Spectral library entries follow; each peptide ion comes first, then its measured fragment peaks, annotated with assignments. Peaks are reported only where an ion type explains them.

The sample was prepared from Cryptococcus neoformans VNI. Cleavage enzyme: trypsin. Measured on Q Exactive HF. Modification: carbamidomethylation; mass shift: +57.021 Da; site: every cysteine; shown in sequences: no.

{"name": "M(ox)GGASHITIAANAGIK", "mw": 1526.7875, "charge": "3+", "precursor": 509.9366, "productMz": [60.045, 74.061, 84.081, 86.097, 87.056, 110.072, 129.102, 130.086, 147.113, 205.064, 279.110, 328.223, 335.653, 377.171, 488.603, 493.215, 502.296, 557.213, 573.335, 644.373, 690.882, 757.456, 858.506], "I": [10, 12, 8, 100, 4, 4, 18, 5, 14, 5, 6, 5, 5, 3, 8, 7, 5, 7, 11, 16, 4, 6, 6], "ion": ["Imm-S", "y1++", "Imm-K-NH3", "Imm-L/I", "Imm-N", "Imm-H", "y1-H2O", "y1-NH3", "y1", "b2", "b6++", "int. ITI", "b7++", "b8-H2O++", "p-CH4SO+++", "b6-CH4SO", "y5", "b6", "y6", "y7", "y15++", "y8", "y9"]}
P(correct): 99%

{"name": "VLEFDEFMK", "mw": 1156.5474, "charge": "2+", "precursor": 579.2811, "productMz": [72.081, 84.081, 86.097, 102.055, 104.053, 120.081, 129.102, 130.086, 147.113, 185.165, 213.160, 215.139, 243.133, 245.076, 278.153, 342.202, 392.144, 425.220, 554.264, 669.292, 816.359, 945.398], "I": [72, 2, 75, 4, 2, 14, 6, 2, 7, 100, 48, 6, 7, 2, 4, 4, 3, 4, 4, 3, 6, 6], "ion": ["Imm-V", "Imm-K-NH3", "Imm-L/I", "Imm-E", "Imm-M", "Imm-F", "y1-H2O", "y1-NH3", "y1", "a2", "b2", "int. LE-CO", "int. LE", "int. DE", "y2", "b3", "int. EFD", "y3", "y4", "y5", "y6", "y7"]}
P(correct): 99%

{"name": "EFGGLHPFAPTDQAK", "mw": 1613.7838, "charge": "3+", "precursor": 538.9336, "productMz": [70.066, 74.061, 84.045, 84.081, 86.097, 101.071, 101.108, 102.055, 110.071, 120.081, 129.102, 130.086, 143.118, 147.113, 171.113, 201.123, 218.149, 249.123, 251.150, 259.107, 277.118, 316.129, 330.171, 346.207, 365.192, 461.234, 556.280, 562.283, 623.294, 659.334, 661.329, 669.843], "I": [23, 2, 5, 12, 59, 5, 2, 7, 20, 100, 22, 6, 31, 17, 13, 5, 2, 15, 3, 13, 2, 2, 15, 3, 10, 4, 4, 5, 3, 12, 4, 8], "ion": ["Imm-P", "y1++", "Imm-E-H2O", "Imm-K-NH3", "Imm-L/I", "Imm-Q", "Imm-K", "a1", "Imm-H", "Imm-F", "y1-H2O", "y1-NH3", "int. GL-CO", "y1", "int. GL", "y2-NH3", "y2", "a2", "int. LH", "b2-H2O", "b2", "b3-H2O", "y6++", "y3", "int. GGLH", "y4", "y10++", "y5", "b6-H2O", "y6", "y13-NH3++", "y13++"]}
P(correct): 99%

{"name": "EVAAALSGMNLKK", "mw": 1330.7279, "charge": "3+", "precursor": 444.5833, "productMz": [72.081, 74.061, 84.045, 84.081, 86.097, 102.055, 104.053, 115.087, 129.102, 130.086, 143.082, 143.118, 147.113, 157.134, 171.113, 185.128, 201.123, 211.108, 214.119, 229.118, 275.207, 282.145, 327.202, 353.182, 389.218, 424.219, 481.278, 502.335, 516.797, 552.315, 690.396, 777.428], "I": [33, 8, 6, 4, 100, 8, 3, 25, 9, 5, 35, 3, 14, 27, 4, 14, 51, 25, 24, 10, 5, 36, 3, 20, 20, 5, 35, 3, 25, 29, 11, 19], "ion": ["Imm-V", "y1++", "Imm-E-H2O", "Imm-K-NH3", "Imm-L/I", "a1", "Imm-M", "int. AA-CO", "y1-H2O", "y1-NH3", "int. AA", "int. VA-CO", "y1", "int. AL-CO", "int. VA", "int. AL", "a2", "b2-H2O", "int. AAA", "b2", "y2", "b3-H2O", "int. AAAL", "b4-H2O", "y7++", "b5-H2O", "y9++", "y4", "y10++", "y11++", "y6", "y7"]}
P(correct): 99%